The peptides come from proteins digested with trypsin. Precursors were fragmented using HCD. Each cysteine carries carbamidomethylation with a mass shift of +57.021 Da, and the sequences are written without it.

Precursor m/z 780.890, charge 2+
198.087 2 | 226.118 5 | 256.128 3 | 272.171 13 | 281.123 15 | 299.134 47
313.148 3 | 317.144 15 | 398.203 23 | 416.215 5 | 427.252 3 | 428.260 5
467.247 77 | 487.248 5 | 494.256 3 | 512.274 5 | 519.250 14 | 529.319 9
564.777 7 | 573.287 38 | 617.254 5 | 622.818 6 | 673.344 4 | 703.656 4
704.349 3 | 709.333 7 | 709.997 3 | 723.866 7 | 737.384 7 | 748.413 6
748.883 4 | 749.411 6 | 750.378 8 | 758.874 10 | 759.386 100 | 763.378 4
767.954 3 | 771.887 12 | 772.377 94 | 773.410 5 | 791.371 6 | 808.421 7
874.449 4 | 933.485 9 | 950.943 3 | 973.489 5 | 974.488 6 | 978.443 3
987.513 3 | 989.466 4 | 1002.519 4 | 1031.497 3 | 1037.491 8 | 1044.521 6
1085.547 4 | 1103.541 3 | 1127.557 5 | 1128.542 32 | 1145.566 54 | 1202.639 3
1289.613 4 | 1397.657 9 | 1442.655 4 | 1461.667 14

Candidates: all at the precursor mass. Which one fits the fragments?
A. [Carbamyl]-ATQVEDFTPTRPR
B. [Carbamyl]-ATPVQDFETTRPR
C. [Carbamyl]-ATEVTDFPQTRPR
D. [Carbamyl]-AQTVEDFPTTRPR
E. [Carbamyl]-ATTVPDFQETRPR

E: [Carbamyl]-ATTVPDFQETRPR. Ion matches (b and y): 5 for A, 6 for B, 5 for C, 4 for D and 12 for E.

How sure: very high
Labelled peaks:
precursor-NH3++	772.377
y7++	467.247
y9	1145.566
b3-H2O	299.134
y9++	573.287
y9-NH3	1128.542
b4-H2O	398.203
b3	317.144
y2	272.171
precursor-H2O++	771.887
y4	529.319
y7	933.485
y9-NH3++	564.777
y12++	723.866
y10++	622.818
y9-H2O	1127.557
b4	416.215
int. PDFQE	617.254
y11++	673.344
b11	1289.613
b2-H2O	198.087